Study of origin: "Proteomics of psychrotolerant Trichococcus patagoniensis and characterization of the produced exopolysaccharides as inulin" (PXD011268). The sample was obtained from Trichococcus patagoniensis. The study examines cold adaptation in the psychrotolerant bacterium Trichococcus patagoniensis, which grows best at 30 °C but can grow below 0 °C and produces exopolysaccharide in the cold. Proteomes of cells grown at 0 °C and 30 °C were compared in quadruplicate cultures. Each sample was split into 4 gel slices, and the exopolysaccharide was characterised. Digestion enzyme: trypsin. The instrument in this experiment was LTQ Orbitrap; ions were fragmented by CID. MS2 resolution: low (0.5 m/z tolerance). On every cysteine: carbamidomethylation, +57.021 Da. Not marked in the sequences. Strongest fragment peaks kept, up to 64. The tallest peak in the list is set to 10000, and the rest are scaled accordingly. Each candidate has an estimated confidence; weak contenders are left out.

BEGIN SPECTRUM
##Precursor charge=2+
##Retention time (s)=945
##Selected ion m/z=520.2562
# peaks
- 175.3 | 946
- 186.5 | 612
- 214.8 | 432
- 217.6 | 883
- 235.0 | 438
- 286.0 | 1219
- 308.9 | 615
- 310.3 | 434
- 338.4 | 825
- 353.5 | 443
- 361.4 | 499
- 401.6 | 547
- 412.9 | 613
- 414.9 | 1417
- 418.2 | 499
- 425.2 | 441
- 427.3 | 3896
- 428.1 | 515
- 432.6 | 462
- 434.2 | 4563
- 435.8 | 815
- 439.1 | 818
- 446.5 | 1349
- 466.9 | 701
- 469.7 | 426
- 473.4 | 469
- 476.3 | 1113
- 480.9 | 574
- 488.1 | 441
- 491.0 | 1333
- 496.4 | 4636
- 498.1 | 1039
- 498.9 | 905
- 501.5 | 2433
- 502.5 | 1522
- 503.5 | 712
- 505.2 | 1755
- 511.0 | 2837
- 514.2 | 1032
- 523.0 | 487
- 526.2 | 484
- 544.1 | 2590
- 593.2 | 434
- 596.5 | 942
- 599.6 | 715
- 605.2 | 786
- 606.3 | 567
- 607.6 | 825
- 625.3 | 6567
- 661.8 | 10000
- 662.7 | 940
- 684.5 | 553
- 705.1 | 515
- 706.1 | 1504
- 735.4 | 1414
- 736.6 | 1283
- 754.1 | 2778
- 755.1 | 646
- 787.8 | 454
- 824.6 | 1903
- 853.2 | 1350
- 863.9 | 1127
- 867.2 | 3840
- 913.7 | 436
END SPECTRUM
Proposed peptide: TALEEGTYR
Confidence: confident
Calculated monoisotopic mass: 1038.4982 Da; Error: -0.3 ppm; Backbone bonds with an ion: 6 of 8; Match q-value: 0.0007; Protein: CRISPR-associated endonuclease Cas9 (cas9, A0A2T5IHJ9); Protein's organism: Trichococcus patagoniensis; Order not fixed by the main ion series: T7-R9
Explained peaks: 625.3 is y5+, 496.4 is y4+, 434.2 is y7++, 867.2 is y7+, 511.0 is parent-H2O++, 754.1 is y6+, 544.1 is b5+, 414.9 is b4+, 286.0 is b3+, 439.1 is y3+, 755.1 is y6+ M+1, 526.2 is b5-H2O+, 469.7 is y8++